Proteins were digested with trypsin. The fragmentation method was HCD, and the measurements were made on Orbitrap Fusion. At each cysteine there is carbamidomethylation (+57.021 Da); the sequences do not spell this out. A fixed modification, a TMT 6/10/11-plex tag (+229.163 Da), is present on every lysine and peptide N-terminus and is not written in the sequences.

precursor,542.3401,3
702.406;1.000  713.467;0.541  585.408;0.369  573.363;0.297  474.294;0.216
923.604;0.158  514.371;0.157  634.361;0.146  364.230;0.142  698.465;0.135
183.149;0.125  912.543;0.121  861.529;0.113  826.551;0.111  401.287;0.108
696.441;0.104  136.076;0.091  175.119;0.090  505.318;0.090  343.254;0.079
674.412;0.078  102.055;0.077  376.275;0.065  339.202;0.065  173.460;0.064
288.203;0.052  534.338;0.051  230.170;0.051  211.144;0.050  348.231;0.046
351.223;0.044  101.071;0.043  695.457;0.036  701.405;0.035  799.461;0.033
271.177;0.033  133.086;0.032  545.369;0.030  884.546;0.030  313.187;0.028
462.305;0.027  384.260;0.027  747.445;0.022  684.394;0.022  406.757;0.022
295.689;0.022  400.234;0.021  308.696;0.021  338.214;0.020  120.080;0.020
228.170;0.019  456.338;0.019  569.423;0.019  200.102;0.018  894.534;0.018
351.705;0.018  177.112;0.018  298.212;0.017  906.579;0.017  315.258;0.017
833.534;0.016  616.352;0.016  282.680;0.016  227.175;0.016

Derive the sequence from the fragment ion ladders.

The neutral mass of the precursor (m/z 542.3401, 3+) is 1623.998 Da.

y ions: C-terminus first, starting mass water plus a proton (19.018):
y1 175.119: +156.101 = R
y2 288.203: +113.084 = L/I
y3 401.287: +113.084 = L/I
y4 514.371: +113.084 = L/I
y5 585.408: +71.037 = A
y6 713.467: +128.059 = Q
y7 826.551: +113.084 = L/I
y8 923.604: +97.053 = P
How far from the last y ion to MH+? 701.40 = an unresolved gap

b-ion series, N-terminus onward, starting at 1.007 (a proton):
b1 343.254: +342.247 = L/I with the terminal +229.16
b2 474.294: +131.040 = M
b3 573.363: +99.069 = V
b4 702.406: +129.043 = E
b5 799.461: +97.055 = P
b6 912.543: +113.082 = L/I

The peptide assignment is LMVEPLQAILIR, for which the calculated mass is 1623.995 Da. The steps do not tell L from I, so the letters chosen there are not shown by the ladders.

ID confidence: 0.99
Annotated peaks:
mz,ion
101.07,imm(Q)
102.06,imm(E)
175.12,y1
183.15,internal-PL-CO
200.10,internal-QA
211.14,internal-PL
227.18,internal-IL
230.17,whole tag
271.18,y2-NH3
288.20,y2
298.21,internal-AIL
313.19,internal-LQA
315.26,a1
339.20,internal-PLQ
343.25,b1
384.26,y3-NH3
401.29,y3
462.31,y8++
474.29,b2
514.37,y4
545.37,a3
573.36,b3
585.41,y5
674.41,a4
684.39,b4-H2O
696.44,y6-NH3
702.41,b4
713.47,y6
799.46,b5
826.55,y7
884.55,a6
894.53,b6-H2O
906.58,y8-NH3
912.54,b6
923.60,y8